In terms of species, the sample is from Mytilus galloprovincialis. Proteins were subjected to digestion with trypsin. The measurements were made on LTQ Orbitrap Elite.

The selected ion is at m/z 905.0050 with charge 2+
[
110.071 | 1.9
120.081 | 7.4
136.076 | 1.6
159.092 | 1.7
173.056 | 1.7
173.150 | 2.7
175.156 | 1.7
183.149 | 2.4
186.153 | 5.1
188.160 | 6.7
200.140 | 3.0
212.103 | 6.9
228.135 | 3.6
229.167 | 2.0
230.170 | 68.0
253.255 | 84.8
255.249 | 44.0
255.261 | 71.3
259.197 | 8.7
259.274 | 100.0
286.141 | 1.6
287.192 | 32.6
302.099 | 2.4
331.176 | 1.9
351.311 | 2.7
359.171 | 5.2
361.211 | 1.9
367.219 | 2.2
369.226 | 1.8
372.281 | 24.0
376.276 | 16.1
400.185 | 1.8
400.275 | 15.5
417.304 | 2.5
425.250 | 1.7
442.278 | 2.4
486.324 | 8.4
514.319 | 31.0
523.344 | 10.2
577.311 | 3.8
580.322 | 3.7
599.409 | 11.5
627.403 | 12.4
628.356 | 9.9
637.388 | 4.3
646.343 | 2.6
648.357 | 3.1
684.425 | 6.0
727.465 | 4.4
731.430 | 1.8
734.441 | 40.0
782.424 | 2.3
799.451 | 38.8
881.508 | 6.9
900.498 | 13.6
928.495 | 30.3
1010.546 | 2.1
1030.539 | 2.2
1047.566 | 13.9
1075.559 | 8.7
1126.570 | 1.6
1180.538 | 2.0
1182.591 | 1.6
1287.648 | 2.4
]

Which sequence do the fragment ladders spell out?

The 2+ precursor ion, m/z 905.0050, has neutral mass 1807.995 Da.

Stepping through the y ions from the C-terminus, beginning from water plus a proton (19.018):
y1 376.276: +357.258 = K(+229.16)
y2 523.344: +147.068 = F
y3 637.388: +114.044 = N
y4 734.441: +97.053 = P
y5 881.508: +147.067 = F
y6 1010.546: +129.038 = E
y8 1182.591: +172.045 = maybe D + G; order not shown
From the last y ion up to MH+: 626.41 = residues left unassigned

b series read N-terminus first; origin at a proton (1.007):
b1 287.192: +286.185 = G with the terminal +229.16
b2 400.275: +113.083 = L/I
b3 514.319: +114.044 = N
b4 627.403: +113.084 = L/I
b5 684.425: +57.022 = G
b6 799.451: +115.026 = D
b7 928.495: +129.044 = E
b8 1075.559: +147.064 = F

The matched peptide reads (+229.16)-GINLGDEFPNFK(+229.16) and has a calculated mass of 1807.987 Da. The masses do not tell L from I, so that choice is not read from the ladders.

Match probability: 99%
Annotation: immonium F = 120.081, tag ion = 230.170, a1 = 259.197, internal LGD = 286.141, b1 = 287.192, internal GDE = 302.099, internal FPN = 359.171, a2 = 372.281, y1 = 376.276, internal NLGD = 400.185, b2 = 400.275, a3 = 486.324, b3 = 514.319, y2 = 523.344, a4 = 599.409, b4 = 627.403, y3 = 637.388, b5 = 684.425, y4 = 734.441, b6-NH3 = 782.424, b6 = 799.451, y5 = 881.508, a7 = 900.498, b7 = 928.495, y6 = 1010.546, a8 = 1047.566, b8 = 1075.559, y8 = 1182.591